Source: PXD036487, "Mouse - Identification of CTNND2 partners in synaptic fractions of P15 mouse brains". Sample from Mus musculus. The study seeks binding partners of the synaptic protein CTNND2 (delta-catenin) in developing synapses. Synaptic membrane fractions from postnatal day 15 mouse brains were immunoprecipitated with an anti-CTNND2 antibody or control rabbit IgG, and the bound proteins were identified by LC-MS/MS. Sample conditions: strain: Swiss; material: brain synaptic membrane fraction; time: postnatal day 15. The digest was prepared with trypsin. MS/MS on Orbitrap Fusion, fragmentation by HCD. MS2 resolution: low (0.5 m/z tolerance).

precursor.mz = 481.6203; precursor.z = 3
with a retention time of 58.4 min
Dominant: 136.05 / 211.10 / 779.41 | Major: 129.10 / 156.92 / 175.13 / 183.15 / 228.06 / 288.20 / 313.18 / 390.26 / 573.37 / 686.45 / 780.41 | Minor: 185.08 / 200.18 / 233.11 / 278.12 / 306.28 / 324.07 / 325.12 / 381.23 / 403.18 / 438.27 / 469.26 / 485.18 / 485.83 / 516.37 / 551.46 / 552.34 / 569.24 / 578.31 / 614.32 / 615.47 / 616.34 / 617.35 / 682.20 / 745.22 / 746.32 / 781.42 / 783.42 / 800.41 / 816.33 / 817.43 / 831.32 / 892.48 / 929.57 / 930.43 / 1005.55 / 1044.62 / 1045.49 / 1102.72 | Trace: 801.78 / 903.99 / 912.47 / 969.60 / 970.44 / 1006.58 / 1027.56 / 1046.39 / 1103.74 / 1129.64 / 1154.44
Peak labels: 175.13 -> y1, 569.24 -> y4, 682.20 -> y5, 779.41 -> y6, 390.26 -> y6++, 892.48 -> y7, 1005.55 -> y8, 1102.72 -> y9, 228.06 -> b3, 438.27 -> b5, 200.18 -> a3, 313.18 -> a4, 780.41 -> y6 isotope, 1006.58 -> y8 isotope, 1103.74 -> y9 isotope
Sequences that fit:
1. IGGLPLIPIQHER (prob. 99%)
Monoisotopic mass: 1441.8405 Da; Share of listed intensity explained: 32%; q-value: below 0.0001; Protein: Arf-GAP with Rho-GAP domain, ANK repeat and PH domain-containing protein 2 (Arap2, Q8BZ05); Taxon: Mus musculus; Measured neutral mass: 1441.839 Da; Residues whose order the peaks leave open: I1-G3, Q10-E12